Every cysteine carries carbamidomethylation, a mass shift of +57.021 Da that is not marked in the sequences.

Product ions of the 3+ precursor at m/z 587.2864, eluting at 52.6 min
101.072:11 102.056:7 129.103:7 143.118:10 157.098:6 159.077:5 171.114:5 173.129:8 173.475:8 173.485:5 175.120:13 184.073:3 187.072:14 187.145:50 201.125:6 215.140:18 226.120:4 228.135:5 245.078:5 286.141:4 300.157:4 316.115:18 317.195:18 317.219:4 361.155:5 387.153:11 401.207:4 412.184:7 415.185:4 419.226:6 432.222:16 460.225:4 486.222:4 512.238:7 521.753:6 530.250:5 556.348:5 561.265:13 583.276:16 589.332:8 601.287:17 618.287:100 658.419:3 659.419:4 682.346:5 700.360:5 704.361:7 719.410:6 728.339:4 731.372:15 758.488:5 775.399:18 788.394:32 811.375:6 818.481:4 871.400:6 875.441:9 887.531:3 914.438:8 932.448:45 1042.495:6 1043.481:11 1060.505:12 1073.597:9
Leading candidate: TLADEAVQGSGLGEDAAR
Match confidence: 99%
Also possible: nothing close
Error: -0.6 ppm | Intensity explained: 74% | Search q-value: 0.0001 | Organism: Nitratidesulfovibrio vulgaris | Measured neutral mass: 1758.837 Da | Order taken from the database: T1-L2, A3-D4, G9-S10
Fragment matches:
175.12	y1
317.20	y3
432.22	y4
561.27	y5
618.29	y6
731.37	y7
788.39	y8
932.45	y10
1060.51	y11
215.14	b2
401.21	b4
530.25	b5
601.29	b6
700.36	b7
914.44	y10-H2O
1042.50	y11-H2O
1043.48	y11-NH3
521.75	y11-H2O 2+
512.24	b5-H2O
583.28	b6-H2O
682.35	b7-H2O
187.15	a2
143.12	int. AV-CO
159.08	int. AD-CO
171.11	int. AV
187.07	int. AD
228.14	int. VQ
245.08	int. DE
300.16	int. LAD
316.12	int. ADE
387.15	int. ADEA
101.07	imm Q
102.06	imm E
Apparently also in the isolation window: VGEEVEIVGIK, charge 2, m/z 586.33; its peaks: b2 157.10, b3 286.14, y3 317.22, b4 415.19, y6 658.42

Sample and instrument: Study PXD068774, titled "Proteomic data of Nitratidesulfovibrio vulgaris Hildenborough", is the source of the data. The sample analysed here came from Nitratidesulfovibrio vulgaris str. Hildenborough. Recorded for this sample: strain: Hildenborough DSM 644; material: whole cell pellet; treatment: no sulfamethoxazole; dose: 0 µM; medium: hydrogen, acetate, sulfate; time: day 31, late stationary phase; extract: tryptic digest of crude extract. The peptides result from digestion with trypsin. Precursors were fragmented using HCD; instrument: Orbitrap Fusion.